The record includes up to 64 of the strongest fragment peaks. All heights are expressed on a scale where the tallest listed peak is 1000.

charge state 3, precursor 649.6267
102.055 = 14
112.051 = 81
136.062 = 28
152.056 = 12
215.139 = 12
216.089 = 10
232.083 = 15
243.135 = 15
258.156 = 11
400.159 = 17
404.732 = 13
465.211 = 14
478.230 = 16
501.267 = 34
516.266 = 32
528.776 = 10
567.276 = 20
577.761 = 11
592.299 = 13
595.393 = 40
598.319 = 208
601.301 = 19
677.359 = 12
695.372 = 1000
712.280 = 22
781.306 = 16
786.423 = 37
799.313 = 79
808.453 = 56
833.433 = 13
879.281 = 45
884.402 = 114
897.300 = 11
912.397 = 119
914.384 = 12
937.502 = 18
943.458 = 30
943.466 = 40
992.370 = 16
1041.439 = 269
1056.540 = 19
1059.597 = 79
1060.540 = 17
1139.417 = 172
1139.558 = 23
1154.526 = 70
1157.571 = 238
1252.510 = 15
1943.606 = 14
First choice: RTS[Phospho]AS[Phospho]FSIELPPPGEAK
Conf.: 70%
Alternative assignments: RT[Phospho]S[Phospho]ASFSIELPPPGEAK (prob. 15%); RTSAS[Phospho]FS[Phospho]IELPPPGEAK (prob. 5%)
Localization is not certain.
Protein match: G-protein coupled receptors family 1 profile domain-containing protein (A0A913X7H3)
Location: 318-334
Precursor neutral mass: 1945.858 Da
Interpreted peaks (first sequence):
102.055 Imm-E
215.139 IE-CO internal
243.135 IE internal
258.156 b2
400.159 b7-H3PO4++
404.732 y8++
478.230 PPPGE internal
501.267 y5
577.761 b10-H3PO4++
598.319 y6
677.359 y7-H2O
695.372 y7
712.280 b6-H3PO4
799.313 b7-H3PO4
808.453 y8
879.281 b7-H2O
912.397 b8-H3PO4
937.502 y9
992.370 b8-H2O
1041.439 b9-H3PO4
1139.417 b9
1154.526 b10-H3PO4
1252.510 b10

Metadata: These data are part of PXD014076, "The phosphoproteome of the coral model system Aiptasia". The sample is from Exaiptasia diaphana. Experimental condition: material: whole anemones; extract: TiO2 phosphopeptide enrichment after high pH fractionation. Enzyme used for proteolysis: trypsin. Multiply charged fragments may be listed at their singly charged m/z, since the data were charge-deconvoluted.